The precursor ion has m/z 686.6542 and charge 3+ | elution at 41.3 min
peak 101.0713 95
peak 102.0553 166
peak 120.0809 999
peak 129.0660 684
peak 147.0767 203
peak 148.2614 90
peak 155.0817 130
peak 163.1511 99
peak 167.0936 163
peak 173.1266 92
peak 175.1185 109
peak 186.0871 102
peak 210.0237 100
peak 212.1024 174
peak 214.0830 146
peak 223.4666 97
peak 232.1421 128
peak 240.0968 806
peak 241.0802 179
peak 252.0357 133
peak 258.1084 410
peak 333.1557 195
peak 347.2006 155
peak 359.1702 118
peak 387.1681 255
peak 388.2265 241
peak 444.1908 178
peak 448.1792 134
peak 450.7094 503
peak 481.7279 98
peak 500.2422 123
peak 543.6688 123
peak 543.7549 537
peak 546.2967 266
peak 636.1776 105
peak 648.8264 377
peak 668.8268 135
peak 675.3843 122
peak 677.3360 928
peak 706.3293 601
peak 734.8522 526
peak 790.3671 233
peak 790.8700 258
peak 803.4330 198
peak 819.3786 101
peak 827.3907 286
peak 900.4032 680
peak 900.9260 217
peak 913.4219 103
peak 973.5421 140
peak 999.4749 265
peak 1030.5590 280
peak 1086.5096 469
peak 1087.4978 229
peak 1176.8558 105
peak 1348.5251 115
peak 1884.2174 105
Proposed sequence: EQFGQDGPISVH[Carbamidomethyl]C[Carbamidomethyl]SAGVGR
Confidence in the match: highly likely, 90%
Lower-ranked matches: -
Calculated mass: 2056.9385 Da
Matched intensity: 77%
Bonds covered: 13 of 18
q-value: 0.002
Peak assignments: 101.0713 -> Q immonium, 102.0553 -> a1, 120.0809 -> F immonium, 129.0660 -> int(AG), 155.0817 -> int(GP), 175.1185 -> y1, 186.0871 -> int(GQ), 232.1421 -> y2, 240.0968 -> b2-18, 241.0802 -> b2-17, 258.1084 -> b2, 333.1557 -> int(QFG), 387.1681 -> b3-18, 388.2265 -> y4, 444.1908 -> b4-18, 448.1792 -> int(FGQD), 450.7094 -> y8^2, 500.2422 -> y9^2, 543.7549 -> y10^2, 546.2967 -> y6, 648.8264 -> y12^2, 668.8268 -> y13-17^2, 677.3360 -> y13^2, 706.3293 -> y7, 734.8522 -> y14^2, 790.3671 -> y15-17^2, 790.8700 -> y15-17^2 M+1, 827.3907 -> y16^2, 900.4032 -> y8, 900.9260 -> y17^2, 999.4749 -> y9, 1086.5096 -> y10

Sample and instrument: Organisms in this study: Mus musculus and Rattus norvegicus. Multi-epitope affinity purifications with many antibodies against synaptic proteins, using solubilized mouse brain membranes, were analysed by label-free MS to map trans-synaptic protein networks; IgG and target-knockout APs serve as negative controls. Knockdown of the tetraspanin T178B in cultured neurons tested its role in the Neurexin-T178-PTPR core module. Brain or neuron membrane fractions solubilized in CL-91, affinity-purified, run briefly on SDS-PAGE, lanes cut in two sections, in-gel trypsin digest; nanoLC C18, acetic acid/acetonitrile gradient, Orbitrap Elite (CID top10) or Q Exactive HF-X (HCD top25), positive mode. Sample details: genotype: T178B knockdown (shRNA); treatment: affinity purification with anti-PTPRS; method: Q Exactive HF-X, HCD top25. The peptides result from digestion with trypsin.